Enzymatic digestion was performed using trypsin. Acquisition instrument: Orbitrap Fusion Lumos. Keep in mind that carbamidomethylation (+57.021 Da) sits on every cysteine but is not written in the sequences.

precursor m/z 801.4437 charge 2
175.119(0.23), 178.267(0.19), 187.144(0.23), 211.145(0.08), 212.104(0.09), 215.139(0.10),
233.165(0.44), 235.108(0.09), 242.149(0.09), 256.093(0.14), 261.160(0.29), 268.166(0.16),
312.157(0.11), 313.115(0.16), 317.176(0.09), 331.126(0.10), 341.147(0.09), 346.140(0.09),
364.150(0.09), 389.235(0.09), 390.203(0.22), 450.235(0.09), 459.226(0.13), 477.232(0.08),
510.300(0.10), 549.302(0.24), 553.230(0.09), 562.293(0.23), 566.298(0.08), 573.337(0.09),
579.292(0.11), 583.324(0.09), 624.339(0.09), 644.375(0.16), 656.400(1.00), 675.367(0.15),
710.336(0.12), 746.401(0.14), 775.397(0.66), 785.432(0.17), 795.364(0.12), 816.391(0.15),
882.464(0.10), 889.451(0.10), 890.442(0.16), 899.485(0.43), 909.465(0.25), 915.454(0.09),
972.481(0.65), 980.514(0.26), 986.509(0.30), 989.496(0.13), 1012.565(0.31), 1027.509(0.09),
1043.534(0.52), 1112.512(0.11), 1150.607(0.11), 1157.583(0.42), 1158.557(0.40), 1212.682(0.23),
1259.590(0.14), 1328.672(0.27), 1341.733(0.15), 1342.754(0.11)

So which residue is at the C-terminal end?
Lysine [K].

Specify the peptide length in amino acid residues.
Residues: 14.

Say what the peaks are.
389.235: y3 +LEK, 656.400: y6 +PGL, 785.432: y7 +E, 899.485: y8 +N, 1012.565: y9 +I, 1212.682: y11 +SL, 1341.733: y12 +E, 261.160: b2 +LF, 390.203: b3 +E, 477.232: b4 +S, 1043.534: b9, 882.464: y8-NH3, 459.226: b4-H2O, 233.165: a2, 268.166: internal PGL, 341.147: internal NEP, 346.140: internal FES-H2O, 364.150: internal FES

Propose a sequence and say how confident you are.
LFESLINEPGLLEK
Estimated probability: 99%
Likely also present: LQNNLIATEGAQGLAYALTANEK [z=3] - 242.149: b2, 675.367: y6, 746.401: y7, 909.465: y8, 1150.607: y11